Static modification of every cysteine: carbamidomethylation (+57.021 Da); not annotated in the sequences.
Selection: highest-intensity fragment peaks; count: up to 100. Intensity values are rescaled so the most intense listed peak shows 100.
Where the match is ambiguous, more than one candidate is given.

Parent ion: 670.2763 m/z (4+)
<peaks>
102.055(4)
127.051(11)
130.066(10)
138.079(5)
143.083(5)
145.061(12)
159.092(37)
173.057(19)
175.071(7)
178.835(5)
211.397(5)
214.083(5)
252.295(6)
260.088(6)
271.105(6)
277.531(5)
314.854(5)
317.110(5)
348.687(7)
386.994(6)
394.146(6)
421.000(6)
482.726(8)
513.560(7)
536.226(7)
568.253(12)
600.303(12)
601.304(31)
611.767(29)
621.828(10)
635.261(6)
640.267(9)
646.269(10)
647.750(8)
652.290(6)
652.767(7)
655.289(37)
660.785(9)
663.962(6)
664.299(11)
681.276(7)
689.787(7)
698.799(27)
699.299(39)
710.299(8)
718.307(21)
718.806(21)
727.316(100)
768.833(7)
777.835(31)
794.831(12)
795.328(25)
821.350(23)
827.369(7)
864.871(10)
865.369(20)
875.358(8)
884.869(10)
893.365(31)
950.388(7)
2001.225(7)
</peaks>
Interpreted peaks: 827.369 y10 | 482.726 y11(2+) | 568.253 y13(2+) | 611.767 y14(2+) | 655.289 y15(2+) | 698.799 y16(2+) | 727.316 y17(2+) | 777.835 y18(2+) | 821.350 y19(2+) | 864.871 y20(2+) | 893.365 y21(2+) | 173.057 b2 | 260.088 b3 | 317.110 b4 | 646.269 y15-18(2+) | 689.787 y16-18(2+) | 718.307 y17-18(2+) | 718.806 y17-17(2+) | 768.833 y18-18(2+) | 884.869 y21-17(2+) | 145.061 a2 | 175.071 SS internal | 102.055 immonium E | 159.092 immonium W | 699.299 y16(2+) M+1 | 865.369 y20(2+) M+1
Peptide call: GDSGSESSWGSSTGSSSGNHGGSGGGNGHK (good)
Modifications: none; Error: +5.2 ppm; Matched intensity: 65%; Protein: Dermokine (DMKN, Q6E0U4); Position in protein: 298-327; Organism: Homo sapiens; Measured neutral mass: 2677.076 Da; Order not fixed by the main ion series: G1-D2, S5-W9, G18-N19, G21-K30

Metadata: The sample was taken from Homo sapiens. Recorded for this sample: material: colorectal tissue, microdissected cells (FFPE); clinical group: cancer. The digestion used trypsin. Fragmented by HCD.